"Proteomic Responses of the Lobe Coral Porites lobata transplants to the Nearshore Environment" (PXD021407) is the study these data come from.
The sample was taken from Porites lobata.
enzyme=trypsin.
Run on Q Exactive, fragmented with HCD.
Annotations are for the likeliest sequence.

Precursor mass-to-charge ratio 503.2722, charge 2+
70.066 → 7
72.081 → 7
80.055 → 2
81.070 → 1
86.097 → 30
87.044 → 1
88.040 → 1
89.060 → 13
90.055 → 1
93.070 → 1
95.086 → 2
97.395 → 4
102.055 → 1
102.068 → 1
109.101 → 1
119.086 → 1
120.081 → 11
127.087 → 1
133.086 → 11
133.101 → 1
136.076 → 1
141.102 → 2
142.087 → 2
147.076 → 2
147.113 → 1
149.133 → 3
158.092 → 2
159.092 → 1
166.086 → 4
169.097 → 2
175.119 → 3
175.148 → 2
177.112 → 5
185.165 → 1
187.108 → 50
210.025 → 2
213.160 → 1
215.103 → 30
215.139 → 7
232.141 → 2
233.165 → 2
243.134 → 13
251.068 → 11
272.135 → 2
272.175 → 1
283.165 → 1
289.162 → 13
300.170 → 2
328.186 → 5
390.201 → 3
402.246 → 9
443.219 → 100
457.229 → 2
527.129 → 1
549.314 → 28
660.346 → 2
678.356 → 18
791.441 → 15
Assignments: 175.119 y1 +R; 232.141 y2 +G; 289.162 y3 +G; 402.246 y4 +L; 549.314 y5 +F; 678.356 y6 +E; 791.441 y7 +L; 215.103 b2 +DV; 328.186 b3 +L; 457.229 b4 +E; 158.092 y1-NH3; 272.135 y3-NH3; 660.346 y6-H2O; 88.040 a1; 187.108 a2; 185.165 internal VL-CO; 213.160 internal VL; 215.139 internal LE-CO; 243.134 internal LE; 390.201 internal LEF; 72.081 imm(V); 86.097 imm(L/I); 102.055 imm(E); 120.081 imm(F)
Sequence: DVLEFLGGR, 99%
Modified residues: none | Calculated mass: 1004.5291 Da | Precursor mass error: +0.7 ppm | Share of listed intensity explained: 57% | Bond coverage: 7 of 8 | From protein: Protein kinase domain-containing protein (PLOB_00014035, A0ABN8R316)